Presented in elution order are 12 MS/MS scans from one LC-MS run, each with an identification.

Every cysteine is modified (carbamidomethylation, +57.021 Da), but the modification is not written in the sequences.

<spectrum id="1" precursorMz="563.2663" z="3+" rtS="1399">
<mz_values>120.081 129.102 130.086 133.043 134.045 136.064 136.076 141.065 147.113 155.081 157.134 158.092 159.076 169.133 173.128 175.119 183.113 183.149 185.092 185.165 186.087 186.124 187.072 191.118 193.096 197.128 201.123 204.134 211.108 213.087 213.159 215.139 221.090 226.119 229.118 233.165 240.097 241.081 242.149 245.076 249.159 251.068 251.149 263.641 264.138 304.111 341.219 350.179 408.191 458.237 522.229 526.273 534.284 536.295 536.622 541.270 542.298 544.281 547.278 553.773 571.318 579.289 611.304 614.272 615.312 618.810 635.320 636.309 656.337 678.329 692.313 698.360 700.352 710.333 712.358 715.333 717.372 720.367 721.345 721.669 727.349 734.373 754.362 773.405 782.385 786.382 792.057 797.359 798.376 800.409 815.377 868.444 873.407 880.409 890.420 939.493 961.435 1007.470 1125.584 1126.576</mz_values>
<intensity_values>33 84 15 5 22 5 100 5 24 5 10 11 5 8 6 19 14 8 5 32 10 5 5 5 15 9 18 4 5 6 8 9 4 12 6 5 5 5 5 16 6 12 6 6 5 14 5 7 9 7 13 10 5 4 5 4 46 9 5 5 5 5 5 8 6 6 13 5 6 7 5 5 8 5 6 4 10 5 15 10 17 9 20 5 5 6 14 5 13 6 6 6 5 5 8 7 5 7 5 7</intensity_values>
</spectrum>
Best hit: FQHSNIYYINGM(+15.99)GK
Probability correct: 0.99
Close rivals: nothing close
Theoretical neutral mass: 1686.7824 Da | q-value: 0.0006
Peak labels: 120.08 = imm F, 129.10 = y1-H2O+, 130.09 = y1-NH3+, 136.08 = imm Y, 147.11 = y1+, 186.12 = y2-H2O+, 204.13 = y2+, 408.19 = y4+, 458.24 = y5-CH4SO+, 522.23 = y5+, 571.32 = y6-CH4SO+, 614.27 = b5+, 635.32 = y6+, 710.33 = b6-NH3+, 727.35 = b6+, 798.38 = y7+, 890.42 = b7+, 961.44 = y8+

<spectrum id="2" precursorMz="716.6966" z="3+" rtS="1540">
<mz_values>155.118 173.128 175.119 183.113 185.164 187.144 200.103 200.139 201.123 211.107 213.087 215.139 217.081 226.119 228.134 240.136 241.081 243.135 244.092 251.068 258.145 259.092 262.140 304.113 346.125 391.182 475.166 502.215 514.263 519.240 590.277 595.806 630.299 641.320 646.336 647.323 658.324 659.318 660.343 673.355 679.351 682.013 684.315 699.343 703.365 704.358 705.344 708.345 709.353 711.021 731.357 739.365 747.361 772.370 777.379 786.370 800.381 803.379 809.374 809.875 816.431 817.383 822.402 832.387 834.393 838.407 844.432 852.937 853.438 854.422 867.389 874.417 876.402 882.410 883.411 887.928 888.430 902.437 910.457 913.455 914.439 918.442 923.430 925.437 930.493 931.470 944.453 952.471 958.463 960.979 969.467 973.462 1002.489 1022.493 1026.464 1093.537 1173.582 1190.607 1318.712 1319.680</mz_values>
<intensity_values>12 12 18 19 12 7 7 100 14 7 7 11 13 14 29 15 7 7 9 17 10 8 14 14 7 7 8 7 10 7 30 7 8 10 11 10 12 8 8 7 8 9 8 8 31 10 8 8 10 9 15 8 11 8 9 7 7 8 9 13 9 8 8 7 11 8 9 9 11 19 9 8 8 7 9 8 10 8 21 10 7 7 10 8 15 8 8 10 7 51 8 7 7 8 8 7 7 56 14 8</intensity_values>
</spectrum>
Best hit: NLTDEEKKPYNILAQEDK
Probability correct: 0.99
Close rivals: nothing close
Theoretical neutral mass: 2147.0746 Da | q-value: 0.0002
Peak labels: 200.14 = a2+, 211.11 = b2-NH3+, 228.13 = b2+, 262.14 = y2+, 346.13 = internal-TDE, 391.18 = y3+, 475.17 = internal-TDEE, 502.22 = y4-NH3+, 519.24 = y4+, 590.28 = y5+, 595.81 = y10++, 703.37 = y6+, 711.02 = parent-NH3+++, 844.43 = y14-NH3++, 852.94 = y14++, 853.44 = y14++ isotope, 910.46 = y15++, 913.46 = y8-NH3+, 930.49 = y8+, 952.47 = y16-NH3++, 960.98 = y16++, 1093.54 = y9+, 1173.58 = y10-NH3+, 1190.61 = y10+, 1318.71 = y11+

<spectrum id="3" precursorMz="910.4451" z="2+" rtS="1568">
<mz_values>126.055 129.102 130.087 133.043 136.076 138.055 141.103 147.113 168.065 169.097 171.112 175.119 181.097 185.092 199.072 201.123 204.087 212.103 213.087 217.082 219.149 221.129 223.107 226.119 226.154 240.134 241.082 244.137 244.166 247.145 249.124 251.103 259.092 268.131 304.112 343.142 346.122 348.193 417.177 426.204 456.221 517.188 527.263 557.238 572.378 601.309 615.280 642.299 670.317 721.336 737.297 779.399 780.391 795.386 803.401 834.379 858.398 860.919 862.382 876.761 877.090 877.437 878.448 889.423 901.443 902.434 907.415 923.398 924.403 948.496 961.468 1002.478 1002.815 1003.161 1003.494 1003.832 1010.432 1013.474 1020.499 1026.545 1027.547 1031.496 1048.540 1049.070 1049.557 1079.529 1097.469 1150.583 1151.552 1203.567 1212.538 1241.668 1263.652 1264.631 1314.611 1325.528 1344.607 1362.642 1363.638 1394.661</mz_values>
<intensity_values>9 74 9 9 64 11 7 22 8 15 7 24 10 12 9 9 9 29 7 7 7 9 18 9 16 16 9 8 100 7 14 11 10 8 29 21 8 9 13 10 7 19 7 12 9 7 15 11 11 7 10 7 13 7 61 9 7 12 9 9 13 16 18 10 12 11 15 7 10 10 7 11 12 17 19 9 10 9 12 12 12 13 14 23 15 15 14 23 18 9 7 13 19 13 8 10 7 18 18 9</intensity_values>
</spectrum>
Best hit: VDPNMLADNKEYSVPK
Probability correct: 0.99
Close rivals: nothing close
Theoretical neutral mass: 1818.8822 Da | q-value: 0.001 | Source protein: Uncharacterized protein (pdam_00015710, A0A3M6TVH5)
Peak labels: 129.10 = y1-H2O+, 130.09 = y1-NH3+, 136.08 = imm Y, 147.11 = y1+, 226.15 = y2-H2O+, 244.17 = y2+, 343.14 = internal-PNM, 426.20 = b4+, 527.26 = internal-PNMLA, 557.24 = b5+, 670.32 = b6+, 803.40 = y14++, 860.92 = y15++, 901.44 = parent-H2O++, 1079.53 = y9+, 1150.58 = y10+, 1263.65 = y11+

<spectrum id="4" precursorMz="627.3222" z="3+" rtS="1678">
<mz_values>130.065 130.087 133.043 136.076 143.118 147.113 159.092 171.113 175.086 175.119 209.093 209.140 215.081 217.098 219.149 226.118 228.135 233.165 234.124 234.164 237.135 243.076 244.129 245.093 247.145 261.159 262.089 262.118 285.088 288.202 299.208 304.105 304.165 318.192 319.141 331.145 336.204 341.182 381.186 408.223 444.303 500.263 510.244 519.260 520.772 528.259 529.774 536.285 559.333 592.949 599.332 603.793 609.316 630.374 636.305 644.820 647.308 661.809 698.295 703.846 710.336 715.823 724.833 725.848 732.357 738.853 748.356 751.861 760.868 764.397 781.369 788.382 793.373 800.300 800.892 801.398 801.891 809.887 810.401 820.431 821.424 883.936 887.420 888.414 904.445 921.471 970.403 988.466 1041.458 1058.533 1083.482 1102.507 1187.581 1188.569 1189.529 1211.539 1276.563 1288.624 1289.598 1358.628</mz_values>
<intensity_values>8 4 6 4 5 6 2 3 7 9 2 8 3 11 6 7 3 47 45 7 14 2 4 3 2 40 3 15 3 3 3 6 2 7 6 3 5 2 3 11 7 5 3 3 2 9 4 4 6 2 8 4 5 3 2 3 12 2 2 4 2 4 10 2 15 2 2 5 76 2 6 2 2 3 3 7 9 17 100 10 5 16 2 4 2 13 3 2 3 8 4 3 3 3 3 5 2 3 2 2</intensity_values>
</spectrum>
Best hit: IFVGGLSSNTTEDDLRR
Probability correct: 0.99
Close rivals: nothing close
Theoretical neutral mass: 1878.9436 Da | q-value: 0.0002
Peak labels: 143.12 = internal-GL-CO, 171.11 = internal-GL, 175.12 = y1+, 219.15 = internal-FV-CO, 228.14 = internal-GGL, 233.17 = a2+, 247.15 = internal-FV, 261.16 = b2+, 304.17 = internal-FVG, 444.30 = y3+, 559.33 = y4+, 603.79 = y10++, 647.31 = y11++, 703.85 = y12++, 732.36 = y13++, 751.86 = y14-H2O++, 760.87 = y14++, 801.40 = y15-H2O++, 801.89 = y15-NH3++, 810.40 = y15++, 883.94 = y16++, 887.42 = y7-NH3+, 904.45 = y7+, 988.47 = y8-NH3+, 1102.51 = y9-NH3+, 1276.56 = y11-NH3+
Further peaks fit a co-eluting peptide: NFGLCTEHTGNLQFNK (3+), giving 147.11 = y1+, 262.12 = b2+, 319.14 = b3+, 408.22 = y3+, 536.29 = y4+, 820.43 = y7+, 1058.53 = y9+, 1187.58 = y10+, 1288.62 = y11+

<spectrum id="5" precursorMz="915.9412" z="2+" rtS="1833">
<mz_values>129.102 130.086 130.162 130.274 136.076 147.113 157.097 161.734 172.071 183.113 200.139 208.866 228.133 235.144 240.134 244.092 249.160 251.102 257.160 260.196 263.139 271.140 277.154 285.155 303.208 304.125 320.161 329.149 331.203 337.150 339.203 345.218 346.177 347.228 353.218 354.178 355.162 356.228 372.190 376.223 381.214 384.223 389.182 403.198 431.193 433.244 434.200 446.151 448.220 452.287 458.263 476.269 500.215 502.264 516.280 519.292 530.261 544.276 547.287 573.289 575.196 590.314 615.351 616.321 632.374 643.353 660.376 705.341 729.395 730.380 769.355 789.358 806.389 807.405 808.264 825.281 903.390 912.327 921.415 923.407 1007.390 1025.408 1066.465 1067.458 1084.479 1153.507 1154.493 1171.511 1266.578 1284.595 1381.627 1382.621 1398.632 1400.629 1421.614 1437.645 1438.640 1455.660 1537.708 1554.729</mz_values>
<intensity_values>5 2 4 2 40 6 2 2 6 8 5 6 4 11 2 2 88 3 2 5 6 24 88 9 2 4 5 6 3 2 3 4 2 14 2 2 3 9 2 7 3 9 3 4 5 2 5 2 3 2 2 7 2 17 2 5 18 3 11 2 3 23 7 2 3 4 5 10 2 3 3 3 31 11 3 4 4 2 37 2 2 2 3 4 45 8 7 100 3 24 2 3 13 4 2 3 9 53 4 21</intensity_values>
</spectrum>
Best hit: IYVGNLSYDTDNESLK
Probability correct: 0.99
Close rivals: nothing close
Theoretical neutral mass: 1829.8683 Da | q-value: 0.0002
Peak labels: 129.10 = y1-H2O+, 130.09 = y1-NH3+, 136.08 = imm Y, 147.11 = y1+, 157.10 = internal-VG, 172.07 = internal-GN, 200.14 = internal-NL-CO, 228.13 = internal-NL, 235.14 = internal-YV-CO, 244.09 = internal-NE, 249.16 = a2+, 251.10 = internal-SY, 260.20 = y2+, 263.14 = internal-YV, 271.14 = internal-VGN, 277.15 = b2+, 285.16 = internal-GNL, 320.16 = internal-YVG, 347.23 = y3+, 372.19 = internal-GNLS, 376.22 = b3+, 384.22 = internal-VGNL, 433.24 = b4+, 434.20 = internal-YVGN, 446.15 = internal-DTDN, 458.26 = y4-H2O+, 476.27 = y4+, 519.29 = a5+, 530.26 = b5-NH3+, 547.29 = b5+, 573.29 = y5-NH3+, 590.31 = y5+, 632.37 = a6+, 660.38 = b6+, 705.34 = y6+, 729.40 = b7-H2O+, 730.38 = b7-NH3+, 769.36 = y14-NH3++, 789.36 = y7-NH3+, 806.39 = y7+, 921.42 = y8+, 1066.47 = y9-H2O+, 1067.46 = y9-NH3+, 1084.48 = y9+, 1153.51 = y10-H2O+, 1154.49 = y10-NH3+, 1171.51 = y10+, 1266.58 = y11-H2O+, 1284.60 = y11+, 1398.63 = y12+, 1437.65 = y13-H2O+, 1438.64 = y13-NH3+, 1455.66 = y13+, 1537.71 = y14-NH3+, 1554.73 = y14+

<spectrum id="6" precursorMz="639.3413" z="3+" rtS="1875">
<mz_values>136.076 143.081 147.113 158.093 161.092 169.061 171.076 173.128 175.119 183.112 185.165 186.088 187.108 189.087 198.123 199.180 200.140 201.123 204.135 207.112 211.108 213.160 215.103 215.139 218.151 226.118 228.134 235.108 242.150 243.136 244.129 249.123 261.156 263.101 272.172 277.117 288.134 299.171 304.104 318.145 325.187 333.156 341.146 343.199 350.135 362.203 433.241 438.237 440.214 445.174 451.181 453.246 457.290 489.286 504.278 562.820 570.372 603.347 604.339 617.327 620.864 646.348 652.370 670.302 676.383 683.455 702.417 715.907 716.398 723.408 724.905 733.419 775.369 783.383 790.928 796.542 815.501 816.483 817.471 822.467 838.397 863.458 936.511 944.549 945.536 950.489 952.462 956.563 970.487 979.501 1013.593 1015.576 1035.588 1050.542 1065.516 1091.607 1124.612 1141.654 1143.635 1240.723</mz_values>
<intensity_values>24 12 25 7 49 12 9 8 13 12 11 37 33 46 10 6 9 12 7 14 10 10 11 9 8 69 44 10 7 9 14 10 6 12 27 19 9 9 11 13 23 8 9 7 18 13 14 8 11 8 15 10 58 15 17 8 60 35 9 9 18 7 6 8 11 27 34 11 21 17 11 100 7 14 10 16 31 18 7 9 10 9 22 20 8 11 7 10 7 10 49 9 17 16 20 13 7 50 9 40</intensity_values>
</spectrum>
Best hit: TSFDPQVQGCLIIGKPR
Probability correct: 0.99
Close rivals: nothing close
Theoretical neutral mass: 1914.9986 Da | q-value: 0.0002
Peak labels: 158.09 = y1-NH3+, 161.09 = a2+, 171.08 = b2-H2O+, 175.12 = y1+, 189.09 = b2+, 272.17 = y2+, 318.15 = b3-H2O+, 325.19 = internal-PQV, 341.15 = internal-DPQ, 350.14 = internal-SFD, 440.21 = internal-DPQV, 451.18 = b4+, 453.25 = internal-PQVQ, 457.29 = y4+, 562.82 = y10-NH3++, 570.37 = y5+, 620.86 = y11++, 670.30 = internal-PQVQGC, 676.38 = y12-NH3++, 683.46 = y6+, 724.91 = y13-NH3++, 733.42 = y13++, 775.37 = b7+, 790.93 = y14++, 796.54 = y7+, 956.56 = y8+, 1013.59 = y9+, 1124.61 = y10-NH3+, 1141.65 = y10+, 1240.72 = y11+

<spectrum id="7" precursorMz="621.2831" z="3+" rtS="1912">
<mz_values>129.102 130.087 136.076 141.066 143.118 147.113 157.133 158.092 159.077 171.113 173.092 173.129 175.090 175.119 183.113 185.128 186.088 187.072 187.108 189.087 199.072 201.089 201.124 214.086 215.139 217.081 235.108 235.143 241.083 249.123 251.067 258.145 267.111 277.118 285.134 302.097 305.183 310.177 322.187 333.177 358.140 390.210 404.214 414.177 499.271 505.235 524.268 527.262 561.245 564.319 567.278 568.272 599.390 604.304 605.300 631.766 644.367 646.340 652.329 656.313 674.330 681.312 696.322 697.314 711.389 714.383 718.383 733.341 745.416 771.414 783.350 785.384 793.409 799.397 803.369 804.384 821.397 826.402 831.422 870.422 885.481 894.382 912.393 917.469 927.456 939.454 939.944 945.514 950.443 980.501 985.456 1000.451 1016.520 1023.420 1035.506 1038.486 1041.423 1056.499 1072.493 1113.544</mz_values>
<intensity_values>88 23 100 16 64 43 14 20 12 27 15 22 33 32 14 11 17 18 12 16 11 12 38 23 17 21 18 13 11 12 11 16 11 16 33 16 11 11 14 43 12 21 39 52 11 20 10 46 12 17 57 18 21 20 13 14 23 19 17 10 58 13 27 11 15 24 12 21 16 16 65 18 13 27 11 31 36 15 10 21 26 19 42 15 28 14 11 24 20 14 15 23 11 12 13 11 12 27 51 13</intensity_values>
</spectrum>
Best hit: FHEIFFEESEYAGEK
Probability correct: 0.99
Close rivals: nothing close
Theoretical neutral mass: 1860.8206 Da | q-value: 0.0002
Peak labels: 129.10 = y1-H2O+, 130.09 = y1-NH3+, 136.08 = imm Y, 147.11 = y1+, 258.15 = y2-H2O+, 285.13 = b2+, 333.18 = y3+, 404.21 = y4+, 414.18 = b3+, 527.26 = b4+, 567.28 = y5+, 656.31 = b5-H2O+, 674.33 = b5+, 696.32 = y6+, 783.35 = y7+, 821.40 = b6+, 894.38 = y8-H2O+, 912.39 = y8+, 950.44 = b7+, 1023.42 = y9-H2O+

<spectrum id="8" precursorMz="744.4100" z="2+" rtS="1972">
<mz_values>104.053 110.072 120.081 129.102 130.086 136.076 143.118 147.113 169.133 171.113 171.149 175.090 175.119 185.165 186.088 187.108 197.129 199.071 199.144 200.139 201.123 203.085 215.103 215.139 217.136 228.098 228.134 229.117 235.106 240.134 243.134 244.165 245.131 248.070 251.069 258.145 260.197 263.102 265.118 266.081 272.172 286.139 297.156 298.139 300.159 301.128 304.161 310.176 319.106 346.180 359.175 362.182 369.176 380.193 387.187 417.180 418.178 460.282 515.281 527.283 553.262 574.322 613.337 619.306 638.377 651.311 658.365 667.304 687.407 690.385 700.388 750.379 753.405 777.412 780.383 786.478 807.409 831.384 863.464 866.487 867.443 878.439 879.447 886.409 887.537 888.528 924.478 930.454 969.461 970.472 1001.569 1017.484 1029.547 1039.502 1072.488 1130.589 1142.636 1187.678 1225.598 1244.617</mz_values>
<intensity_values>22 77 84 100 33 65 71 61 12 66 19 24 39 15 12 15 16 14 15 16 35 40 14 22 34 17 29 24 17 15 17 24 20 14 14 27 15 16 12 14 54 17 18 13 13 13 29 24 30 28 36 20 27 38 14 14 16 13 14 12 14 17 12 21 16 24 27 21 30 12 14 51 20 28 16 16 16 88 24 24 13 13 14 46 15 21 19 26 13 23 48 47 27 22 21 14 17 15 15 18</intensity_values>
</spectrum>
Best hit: VVM(+15.99)LYLDIHNVR
Probability correct: 0.90
Close rivals: nothing close
Theoretical neutral mass: 1486.7966 Da | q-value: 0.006
Peak labels: 104.05 = imm M, 110.07 = imm H, 136.08 = imm Y, 171.15 = a2+, 175.12 = y1+, 199.14 = b2+, 346.18 = b3+, 515.28 = y8++, 638.38 = y5+, 753.41 = y6+, 866.49 = y7+, 1029.55 = y8+, 1142.64 = y9+

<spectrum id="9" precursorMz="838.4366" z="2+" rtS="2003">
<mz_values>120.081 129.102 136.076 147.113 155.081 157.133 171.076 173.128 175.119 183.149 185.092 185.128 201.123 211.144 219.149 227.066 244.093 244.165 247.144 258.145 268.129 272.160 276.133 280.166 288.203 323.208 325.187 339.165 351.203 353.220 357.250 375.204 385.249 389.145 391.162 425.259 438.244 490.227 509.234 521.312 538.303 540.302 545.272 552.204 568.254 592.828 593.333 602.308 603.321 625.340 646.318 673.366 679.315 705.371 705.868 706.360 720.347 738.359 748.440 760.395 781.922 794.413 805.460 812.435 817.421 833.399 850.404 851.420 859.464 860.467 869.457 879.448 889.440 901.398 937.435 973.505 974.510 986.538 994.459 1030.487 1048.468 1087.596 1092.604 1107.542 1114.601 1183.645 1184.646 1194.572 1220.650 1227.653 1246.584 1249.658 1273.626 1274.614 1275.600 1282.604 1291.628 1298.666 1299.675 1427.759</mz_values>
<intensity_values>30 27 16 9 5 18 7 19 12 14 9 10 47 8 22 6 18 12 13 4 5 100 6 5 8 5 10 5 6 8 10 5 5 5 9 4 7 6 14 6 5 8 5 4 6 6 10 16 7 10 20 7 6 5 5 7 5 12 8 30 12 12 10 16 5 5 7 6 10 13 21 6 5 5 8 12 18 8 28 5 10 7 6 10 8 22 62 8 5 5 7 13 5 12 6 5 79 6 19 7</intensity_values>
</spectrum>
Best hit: SIAIPSIGSGSSNNFPK
Probability correct: 0.99
Close rivals: nothing close
Theoretical neutral mass: 1674.8577 Da | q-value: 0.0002
Peak labels: 120.08 = imm F, 129.10 = y1-H2O+, 147.11 = y1+, 173.13 = a2+, 201.12 = b2+, 244.17 = y2+, 258.15 = internal-SIG, 272.16 = b3+, 357.25 = a4+, 385.25 = b4+, 545.27 = y11-H2O++, 646.32 = y13++, 850.40 = y8+, 937.44 = y9+, 994.46 = y10+, 1107.54 = y11+, 1194.57 = y12+, 1273.63 = y13-H2O+, 1291.63 = y13+

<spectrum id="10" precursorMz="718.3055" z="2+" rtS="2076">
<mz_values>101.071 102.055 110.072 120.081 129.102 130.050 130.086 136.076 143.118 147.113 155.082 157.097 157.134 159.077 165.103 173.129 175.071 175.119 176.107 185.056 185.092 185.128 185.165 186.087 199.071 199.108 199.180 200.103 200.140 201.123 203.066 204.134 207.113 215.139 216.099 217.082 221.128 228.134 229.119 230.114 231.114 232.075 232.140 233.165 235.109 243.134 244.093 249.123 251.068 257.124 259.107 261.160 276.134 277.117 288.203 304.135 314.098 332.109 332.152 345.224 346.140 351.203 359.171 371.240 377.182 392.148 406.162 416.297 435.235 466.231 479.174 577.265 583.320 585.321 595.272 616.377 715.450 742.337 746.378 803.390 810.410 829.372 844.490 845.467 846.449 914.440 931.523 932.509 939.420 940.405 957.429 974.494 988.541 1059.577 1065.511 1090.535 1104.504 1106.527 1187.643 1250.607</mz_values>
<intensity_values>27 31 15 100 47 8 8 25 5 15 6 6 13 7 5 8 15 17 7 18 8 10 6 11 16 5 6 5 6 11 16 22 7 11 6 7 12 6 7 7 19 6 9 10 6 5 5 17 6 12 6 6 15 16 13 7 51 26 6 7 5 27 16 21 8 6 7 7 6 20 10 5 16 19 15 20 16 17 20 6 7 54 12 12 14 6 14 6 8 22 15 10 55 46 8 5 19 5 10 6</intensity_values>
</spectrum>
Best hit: DSEFQSFEDFGK
Probability correct: 0.99
Close rivals: nothing close
Theoretical neutral mass: 1434.5939 Da | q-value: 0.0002
Peak labels: 101.07 = imm Q, 102.06 = imm E, 120.08 = imm F, 129.10 = y1-H2O+, 130.09 = y1-NH3+, 147.11 = y1+, 175.07 = a2+, 185.06 = b2-H2O+, 203.07 = b2+, 204.13 = y2+, 314.10 = b3-H2O+, 332.11 = b3+, 351.20 = y3+, 392.15 = internal-FED, 466.23 = y4+, 479.17 = b4+, 577.27 = y5-H2O+, 595.27 = y5+, 742.34 = y6+, 829.37 = y7+, 939.42 = y8-H2O+, 940.41 = y8-NH3+, 957.43 = y8+, 1104.50 = y9+

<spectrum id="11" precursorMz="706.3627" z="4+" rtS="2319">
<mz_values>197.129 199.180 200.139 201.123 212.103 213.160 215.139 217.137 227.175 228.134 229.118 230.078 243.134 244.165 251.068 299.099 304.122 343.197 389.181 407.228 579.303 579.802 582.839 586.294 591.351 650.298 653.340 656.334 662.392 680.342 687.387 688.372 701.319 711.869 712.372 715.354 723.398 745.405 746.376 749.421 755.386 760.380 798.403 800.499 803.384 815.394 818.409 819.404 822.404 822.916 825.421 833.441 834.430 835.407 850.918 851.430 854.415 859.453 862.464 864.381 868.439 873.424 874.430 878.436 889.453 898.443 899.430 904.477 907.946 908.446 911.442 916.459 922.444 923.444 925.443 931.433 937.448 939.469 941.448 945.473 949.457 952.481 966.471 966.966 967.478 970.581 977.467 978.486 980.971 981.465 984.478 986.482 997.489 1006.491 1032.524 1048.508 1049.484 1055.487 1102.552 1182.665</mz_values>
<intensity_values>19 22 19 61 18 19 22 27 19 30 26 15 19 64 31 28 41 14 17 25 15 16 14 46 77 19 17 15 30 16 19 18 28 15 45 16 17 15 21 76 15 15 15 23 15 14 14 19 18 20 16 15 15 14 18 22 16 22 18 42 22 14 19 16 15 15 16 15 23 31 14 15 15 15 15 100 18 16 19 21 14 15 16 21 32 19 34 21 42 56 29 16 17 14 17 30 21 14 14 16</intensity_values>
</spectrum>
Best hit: SKLQEEFGENAIRDEDVLSAALYPK
Probability correct: 0.90
Close rivals: nothing close
Theoretical neutral mass: 2821.4134 Da | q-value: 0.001
Peak labels: 244.17 = y2+, 343.20 = internal-LSAA, 407.23 = y3+, 591.35 = y5+, 662.39 = y6+, 715.35 = b6+, 746.38 = y20+++, 749.42 = y7+, 922.44 = b16-H2O++, 931.43 = b16++, 952.48 = y17++, 980.97 = b17++, 981.47 = b17++ isotope, 1048.51 = b9+

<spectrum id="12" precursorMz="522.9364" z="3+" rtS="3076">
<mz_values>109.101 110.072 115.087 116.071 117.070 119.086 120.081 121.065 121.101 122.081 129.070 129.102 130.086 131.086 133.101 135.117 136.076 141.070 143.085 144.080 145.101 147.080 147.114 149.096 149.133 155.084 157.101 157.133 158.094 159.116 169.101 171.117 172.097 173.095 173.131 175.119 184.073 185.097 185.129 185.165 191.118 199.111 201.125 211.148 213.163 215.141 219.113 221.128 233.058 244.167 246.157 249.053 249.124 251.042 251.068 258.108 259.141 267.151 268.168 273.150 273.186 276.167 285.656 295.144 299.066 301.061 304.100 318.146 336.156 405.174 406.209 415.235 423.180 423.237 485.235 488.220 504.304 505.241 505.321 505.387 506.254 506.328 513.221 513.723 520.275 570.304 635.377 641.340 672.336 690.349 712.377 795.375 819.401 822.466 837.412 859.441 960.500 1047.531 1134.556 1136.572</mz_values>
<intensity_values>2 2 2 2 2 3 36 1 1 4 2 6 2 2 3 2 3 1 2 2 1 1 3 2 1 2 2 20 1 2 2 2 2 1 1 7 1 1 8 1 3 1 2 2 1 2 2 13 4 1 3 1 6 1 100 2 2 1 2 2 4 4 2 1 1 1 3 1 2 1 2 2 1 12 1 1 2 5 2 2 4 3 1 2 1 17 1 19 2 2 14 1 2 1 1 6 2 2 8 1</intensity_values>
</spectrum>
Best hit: AITFSSTFAAFFTR
Probability correct: 0.99
Close rivals: nothing close
Theoretical neutral mass: 1565.7878 Da | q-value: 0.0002 | Source protein: Transketolase (pdam_00003282, A0A3M6TIH2)
Peak labels: 120.08 = imm F, 157.13 = a2+, 158.09 = y1-NH3+, 175.12 = y1+, 185.13 = b2+, 259.14 = y2-NH3+, 268.17 = b3-H2O+, 276.17 = y2+, 285.66 = y4++, 318.15 = internal-TFS-H2O, 336.16 = internal-TFS, 406.21 = y3-NH3+, 415.24 = b4-H2O+, 423.24 = y3+, 520.28 = b5+, 570.30 = y4+, 641.34 = y5+, 690.35 = b7-H2O+, 712.38 = y6+, 837.41 = b8-H2O+, 859.44 = y7+, 960.50 = y8+, 1047.53 = y9+, 1134.56 = y10+

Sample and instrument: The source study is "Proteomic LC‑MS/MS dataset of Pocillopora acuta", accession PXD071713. The sample was sourced from Pocillopora acuta. The study asks which coral proteins change at the onset of metamorphosis, from swimming planula to the metamorphosis-committed settler (stage 4). Pools of larvae from distinct brooding Pocillopora acuta parent colonies were sampled at both stages to consider maternal carry-over effects. Sample details: material: whole larvae (pool of 10); time: planula larva. Protease: trypsin. Acquisition details: instrument Q Exactive HF, fragmentation HCD.